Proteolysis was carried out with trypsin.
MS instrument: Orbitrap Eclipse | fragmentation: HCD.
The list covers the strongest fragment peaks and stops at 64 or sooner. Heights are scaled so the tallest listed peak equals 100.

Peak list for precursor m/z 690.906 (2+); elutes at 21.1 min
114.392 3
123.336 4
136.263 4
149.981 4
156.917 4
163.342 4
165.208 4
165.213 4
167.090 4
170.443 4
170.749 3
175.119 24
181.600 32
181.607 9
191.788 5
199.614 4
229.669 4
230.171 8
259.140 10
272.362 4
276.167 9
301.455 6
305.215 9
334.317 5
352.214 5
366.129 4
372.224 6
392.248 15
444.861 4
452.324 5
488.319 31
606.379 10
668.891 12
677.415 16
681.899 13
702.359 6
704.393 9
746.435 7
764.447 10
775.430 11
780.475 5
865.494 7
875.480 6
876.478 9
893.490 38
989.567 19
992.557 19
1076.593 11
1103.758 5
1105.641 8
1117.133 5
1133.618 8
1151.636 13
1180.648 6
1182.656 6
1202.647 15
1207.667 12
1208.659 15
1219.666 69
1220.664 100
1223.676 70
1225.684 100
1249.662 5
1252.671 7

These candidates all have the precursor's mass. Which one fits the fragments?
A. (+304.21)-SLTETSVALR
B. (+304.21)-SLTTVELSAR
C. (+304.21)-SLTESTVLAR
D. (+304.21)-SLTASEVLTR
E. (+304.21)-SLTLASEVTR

Final answer: D, (+304.21)-SLTASEVLTR.

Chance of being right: 99%
Fragment assignments: 175.12 [y1] | 276.17 [y2] | 488.32 [y4] | 704.39 [y6] | 775.43 [y7] | 876.48 [y8] | 989.57 [y9] | 392.25 [b1] | 606.38 [b3] | 677.42 [b4] | 764.45 [b5] | 893.49 [b6] | 992.56 [b7] | 1105.64 [b8] | 259.14 [y2-NH3] | 372.22 [y3-NH3] | 746.44 [b5-H2O] | 875.48 [b6-H2O] | 865.49 [a6] | 681.90 [prec-H2O(2+)] | 305.22 [intact tag]